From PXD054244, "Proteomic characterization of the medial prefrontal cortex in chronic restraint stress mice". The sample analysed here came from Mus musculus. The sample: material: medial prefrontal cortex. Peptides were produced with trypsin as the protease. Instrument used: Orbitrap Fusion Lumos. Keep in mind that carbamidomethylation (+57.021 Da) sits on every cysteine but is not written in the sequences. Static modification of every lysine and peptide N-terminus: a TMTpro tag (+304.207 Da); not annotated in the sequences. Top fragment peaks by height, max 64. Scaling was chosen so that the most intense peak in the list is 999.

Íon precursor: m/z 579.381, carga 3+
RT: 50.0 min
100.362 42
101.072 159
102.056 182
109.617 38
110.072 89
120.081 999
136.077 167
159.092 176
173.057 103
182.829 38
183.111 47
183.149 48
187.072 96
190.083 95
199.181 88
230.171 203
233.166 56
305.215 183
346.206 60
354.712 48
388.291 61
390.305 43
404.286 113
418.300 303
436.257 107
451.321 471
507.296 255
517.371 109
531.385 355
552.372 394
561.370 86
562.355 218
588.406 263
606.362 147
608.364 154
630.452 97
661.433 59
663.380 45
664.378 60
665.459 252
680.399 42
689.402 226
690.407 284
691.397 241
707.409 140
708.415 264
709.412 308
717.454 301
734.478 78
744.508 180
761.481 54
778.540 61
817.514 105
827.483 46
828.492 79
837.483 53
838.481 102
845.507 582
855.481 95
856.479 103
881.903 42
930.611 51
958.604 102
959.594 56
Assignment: LLGEQIILTK
Estimated confidence: 0.99
Chemical formula: C68[13C]14H144N14[15N]4O21; Intensity explained: 38%; Bonds covered: 9 of 9; Protein match: Protein PET117 homolog, mitochondrial (Pet117, P0DJF2); Location: 54-63; Observed mass: 1735.121 Da
Fragment matches: 451.321 = y(1); 552.372 = y(2); 665.459 = y(3); 778.540 = y(4); 418.300 = b(1); 531.385 = b(2); 588.406 = b(3); 717.454 = b(4); 845.507 = b(5); 958.604 = b(6); 828.492 = b(5)-NH3; 390.305 = a(1); 817.514 = a(5); 101.072 = imm Q; 102.056 = imm E; 305.215 = whole tag